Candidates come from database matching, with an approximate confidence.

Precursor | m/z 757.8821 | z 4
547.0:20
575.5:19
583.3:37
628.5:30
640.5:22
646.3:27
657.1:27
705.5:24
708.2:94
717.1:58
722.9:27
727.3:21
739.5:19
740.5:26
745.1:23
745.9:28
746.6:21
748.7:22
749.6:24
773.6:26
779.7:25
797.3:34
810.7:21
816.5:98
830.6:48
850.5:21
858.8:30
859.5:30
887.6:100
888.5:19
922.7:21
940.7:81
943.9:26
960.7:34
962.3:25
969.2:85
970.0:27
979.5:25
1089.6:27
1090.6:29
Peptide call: KDPEIPLGELYNNIYIH[Carbamidomethyl]PDPDYTVR, doubtful, 30%
Peak identities: b10^2+ = 547.0 | b5 = 583.3 | b11^2+ = 628.5 | y11^2+ = 717.1 | y17^3+ = 727.3 | y12^2+ = 773.6 | y20^3+ = 816.5 | y13^2+ = 830.6 | b8 = 850.5 | y14^2+ = 887.6 | y8 = 962.3 | y15^2+ = 969.2 | b9 = 979.5

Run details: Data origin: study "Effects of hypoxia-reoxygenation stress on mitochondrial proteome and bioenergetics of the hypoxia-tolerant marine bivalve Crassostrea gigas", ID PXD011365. In terms of species, the sample is from Magallana gigas. Sample details: material: gill mitochondria; extract: phosphoprotein-enriched mitochondrial proteins. Proteolysis was carried out with trypsin. Note that fragmentation was by CID. The fragment scans are low resolution (about ±0.5 m/z).